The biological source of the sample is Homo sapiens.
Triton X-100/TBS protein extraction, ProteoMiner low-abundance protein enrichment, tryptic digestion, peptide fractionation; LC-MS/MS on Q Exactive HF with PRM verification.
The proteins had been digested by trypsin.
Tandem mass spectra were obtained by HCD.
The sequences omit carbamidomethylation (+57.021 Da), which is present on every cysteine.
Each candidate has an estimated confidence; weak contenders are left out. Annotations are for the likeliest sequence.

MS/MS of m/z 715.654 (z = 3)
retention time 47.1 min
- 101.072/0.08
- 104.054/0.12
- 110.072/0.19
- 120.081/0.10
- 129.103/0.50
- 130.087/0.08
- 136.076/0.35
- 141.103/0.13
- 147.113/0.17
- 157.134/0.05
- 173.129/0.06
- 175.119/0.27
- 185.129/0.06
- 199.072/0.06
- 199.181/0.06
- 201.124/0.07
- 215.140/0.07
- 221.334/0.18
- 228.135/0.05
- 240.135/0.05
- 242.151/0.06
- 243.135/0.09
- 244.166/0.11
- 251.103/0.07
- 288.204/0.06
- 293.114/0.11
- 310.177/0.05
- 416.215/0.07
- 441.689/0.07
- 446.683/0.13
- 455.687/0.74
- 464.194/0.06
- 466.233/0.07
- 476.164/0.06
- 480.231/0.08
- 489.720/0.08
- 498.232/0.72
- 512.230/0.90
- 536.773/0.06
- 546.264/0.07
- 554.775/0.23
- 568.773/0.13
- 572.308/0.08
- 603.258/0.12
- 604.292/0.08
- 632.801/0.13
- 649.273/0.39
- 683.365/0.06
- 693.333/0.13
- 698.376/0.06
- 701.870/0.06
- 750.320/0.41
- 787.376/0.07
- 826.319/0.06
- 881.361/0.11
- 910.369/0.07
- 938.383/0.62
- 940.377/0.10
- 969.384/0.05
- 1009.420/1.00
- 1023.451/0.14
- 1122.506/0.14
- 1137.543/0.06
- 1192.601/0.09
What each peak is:
imm(Q)	101.072
imm(M)	104.054
imm(H)	110.072
a2	129.103
internal IA-CO	157.134
y1	175.119
internal IA	185.129
internal NL	228.135
b3-CH4SO	240.135
internal IAG	242.151
b8-H2O^2	446.683
b8^2	455.687
y3	464.194
b9^2	512.230
b10^2	568.773
b11^2	604.292
b12^2	632.801
y5	649.273
y6	750.320
y7	881.361
b8	910.369
y8	938.383
y9	1009.420
b9	1023.451
y10	1122.506
Sequence: GVM(ox)MHHSNLIAGMTGQCER
Estimated confidence: toss-up
Other possibilities: GVMM(ox)HHSNLIAGMTGQCER (toss-up)
Protein's organism: Homo sapiens